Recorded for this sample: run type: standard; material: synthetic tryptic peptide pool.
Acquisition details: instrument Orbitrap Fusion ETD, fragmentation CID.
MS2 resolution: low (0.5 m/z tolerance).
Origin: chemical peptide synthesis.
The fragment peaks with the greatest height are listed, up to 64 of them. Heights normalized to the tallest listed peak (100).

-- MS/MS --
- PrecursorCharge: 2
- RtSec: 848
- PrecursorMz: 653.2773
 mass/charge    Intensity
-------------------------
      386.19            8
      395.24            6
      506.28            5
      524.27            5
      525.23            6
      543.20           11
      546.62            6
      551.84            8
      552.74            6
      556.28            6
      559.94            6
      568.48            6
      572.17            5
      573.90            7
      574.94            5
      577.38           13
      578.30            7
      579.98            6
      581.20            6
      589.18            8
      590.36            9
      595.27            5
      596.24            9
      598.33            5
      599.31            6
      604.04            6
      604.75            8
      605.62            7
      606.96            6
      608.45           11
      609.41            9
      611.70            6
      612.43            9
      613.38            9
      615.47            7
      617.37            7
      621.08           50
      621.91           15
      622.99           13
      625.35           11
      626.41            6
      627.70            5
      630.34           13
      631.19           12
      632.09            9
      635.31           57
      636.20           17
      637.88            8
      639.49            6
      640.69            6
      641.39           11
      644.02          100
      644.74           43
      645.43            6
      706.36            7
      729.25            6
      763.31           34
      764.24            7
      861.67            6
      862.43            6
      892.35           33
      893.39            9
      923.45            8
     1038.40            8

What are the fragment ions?
644.02  precursor-H2O 2+
763.31  y7
892.35  y8
577.38  y5
543.20  b6
893.39  y8 isotope
589.18  y11 2+
551.84  y10-H2O 2+
386.19  a5
764.24  y7 isotope
706.36  y6
525.23  b6-H2O
729.25  b8

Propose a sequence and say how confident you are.
AGGDIEGENC(cam)GAR
Match probability: 99%

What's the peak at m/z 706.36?
You are looking at y6 at m/z 706.36, which corresponds to the last 6 residues (ENCGAR), charge 1+.

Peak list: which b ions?
b6 and b8.